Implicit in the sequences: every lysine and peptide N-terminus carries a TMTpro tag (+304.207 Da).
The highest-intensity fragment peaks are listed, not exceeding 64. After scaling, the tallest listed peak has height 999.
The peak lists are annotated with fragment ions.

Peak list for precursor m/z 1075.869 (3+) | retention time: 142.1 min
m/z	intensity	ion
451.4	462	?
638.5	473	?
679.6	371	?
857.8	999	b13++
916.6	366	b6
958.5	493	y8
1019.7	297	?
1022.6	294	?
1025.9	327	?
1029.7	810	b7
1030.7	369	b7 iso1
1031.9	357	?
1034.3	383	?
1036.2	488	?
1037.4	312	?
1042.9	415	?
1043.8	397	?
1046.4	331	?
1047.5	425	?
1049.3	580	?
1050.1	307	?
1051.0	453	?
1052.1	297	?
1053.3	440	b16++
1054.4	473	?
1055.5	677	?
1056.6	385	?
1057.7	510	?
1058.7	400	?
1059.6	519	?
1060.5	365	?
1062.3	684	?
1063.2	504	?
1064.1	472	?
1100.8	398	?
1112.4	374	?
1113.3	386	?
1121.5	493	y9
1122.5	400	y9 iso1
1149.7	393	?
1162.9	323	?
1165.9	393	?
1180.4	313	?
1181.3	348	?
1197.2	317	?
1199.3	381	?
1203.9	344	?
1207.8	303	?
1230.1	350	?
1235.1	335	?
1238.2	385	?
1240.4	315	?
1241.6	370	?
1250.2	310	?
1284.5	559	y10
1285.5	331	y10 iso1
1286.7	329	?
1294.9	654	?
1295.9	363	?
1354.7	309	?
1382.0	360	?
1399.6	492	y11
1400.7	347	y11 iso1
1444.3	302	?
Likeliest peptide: VEQIAAIAQELNELDYYDSH(ox)NVNTR
P(correct): 0.35
Alternative assignments: none of these, probability 0.65

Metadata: Biological source: Homo sapiens. Conditions of this sample: strain: HEK293T; material: cultured cells; extract: AHA-labelled newly synthesized proteins, streptavidin enrichment. The digest was prepared with trypsin. Acquisition: CID on Orbitrap Fusion Lumos. Expect fragment mass errors of up to 0.5 m/z.